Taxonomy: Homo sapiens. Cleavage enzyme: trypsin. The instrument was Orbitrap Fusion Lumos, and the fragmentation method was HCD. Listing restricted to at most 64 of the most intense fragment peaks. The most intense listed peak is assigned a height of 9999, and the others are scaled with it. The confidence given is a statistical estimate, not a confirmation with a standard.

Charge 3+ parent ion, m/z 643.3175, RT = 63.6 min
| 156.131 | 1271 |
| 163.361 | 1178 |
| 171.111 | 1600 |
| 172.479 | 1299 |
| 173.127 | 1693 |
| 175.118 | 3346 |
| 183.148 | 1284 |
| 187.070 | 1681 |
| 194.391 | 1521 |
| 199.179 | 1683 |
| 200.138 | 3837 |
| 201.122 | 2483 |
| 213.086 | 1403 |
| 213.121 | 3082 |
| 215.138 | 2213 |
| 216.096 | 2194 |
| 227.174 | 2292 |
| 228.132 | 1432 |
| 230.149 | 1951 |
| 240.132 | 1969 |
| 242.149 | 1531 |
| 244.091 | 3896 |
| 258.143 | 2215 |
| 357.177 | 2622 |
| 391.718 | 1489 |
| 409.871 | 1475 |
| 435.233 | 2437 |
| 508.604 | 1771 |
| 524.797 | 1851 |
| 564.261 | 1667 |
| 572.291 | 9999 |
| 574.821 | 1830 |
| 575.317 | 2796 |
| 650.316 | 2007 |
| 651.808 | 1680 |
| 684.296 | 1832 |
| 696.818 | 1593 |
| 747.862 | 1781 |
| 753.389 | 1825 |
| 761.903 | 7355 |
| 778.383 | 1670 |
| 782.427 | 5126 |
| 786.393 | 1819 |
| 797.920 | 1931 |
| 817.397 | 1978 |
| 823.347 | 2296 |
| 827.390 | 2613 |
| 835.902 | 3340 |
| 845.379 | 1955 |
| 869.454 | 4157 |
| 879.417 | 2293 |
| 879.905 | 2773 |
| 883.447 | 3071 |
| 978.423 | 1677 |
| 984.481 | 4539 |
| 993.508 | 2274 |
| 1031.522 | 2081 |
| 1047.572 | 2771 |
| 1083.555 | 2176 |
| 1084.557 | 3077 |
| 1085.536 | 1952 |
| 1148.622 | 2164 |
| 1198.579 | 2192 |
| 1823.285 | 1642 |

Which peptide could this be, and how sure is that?
(+57.02)-ISEELTDVDSPLPHYR, probability 85%

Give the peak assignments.
171.11 is b1, 175.12 is y1, 230.15 is a2, 240.13 is b2-H2O, 258.14 is b2, 391.72 is y6(2+), 435.23 is y7(2+), 572.29 is y4, 650.32 is y11(2+), 782.43 is y6, 835.90 is y14(2+), 845.38 is b7, 869.45 is y7, 879.42 is y15(2+), 984.48 is y8, 1083.56 is y9, 1198.58 is y10